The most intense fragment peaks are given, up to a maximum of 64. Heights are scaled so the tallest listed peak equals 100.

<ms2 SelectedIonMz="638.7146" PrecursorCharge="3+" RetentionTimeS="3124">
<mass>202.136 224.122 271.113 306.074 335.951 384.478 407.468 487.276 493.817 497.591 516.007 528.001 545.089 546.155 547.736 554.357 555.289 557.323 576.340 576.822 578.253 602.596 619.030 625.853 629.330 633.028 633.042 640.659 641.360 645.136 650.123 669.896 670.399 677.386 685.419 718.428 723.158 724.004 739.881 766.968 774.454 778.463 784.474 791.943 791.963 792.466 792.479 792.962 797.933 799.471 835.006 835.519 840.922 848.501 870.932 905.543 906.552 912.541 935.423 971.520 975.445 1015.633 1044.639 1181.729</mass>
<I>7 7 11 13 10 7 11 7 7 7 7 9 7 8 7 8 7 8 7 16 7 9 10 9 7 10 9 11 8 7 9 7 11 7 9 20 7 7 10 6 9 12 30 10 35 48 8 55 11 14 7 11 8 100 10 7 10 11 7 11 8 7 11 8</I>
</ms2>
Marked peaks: {"576.340": "y5", "487.276": "b4", "685.419": "b6 +VV", "784.474": "b7 +V", "669.896": "b12++", "718.428": "b13++ +P", "791.963": "b14++ +F", "848.501": "b15++ +L", "557.323": "y10-NH3++", "633.042": "parent-NH3+++", "792.466": "b14++ 13C", "792.962": "b14++ 13C2"}
Top hit: MKNIVVVEGVRIPFLLS
Estimated probability: 90%
Monoisotopic mass: 1913.1172 Da | Intensity explained: 42% | Bond coverage: 7 of 16 | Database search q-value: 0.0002 | Species: Mus musculus | Stretches of unproven order: M1-I4, E8-I12, L16-S17

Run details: The origin of the sample is Mus musculus. Experimental condition: material: liver; extract: endogenous peptide extract. Digestion: none; peptides measured without protease treatment. Measurements were performed with timsTOF HT as the instrument.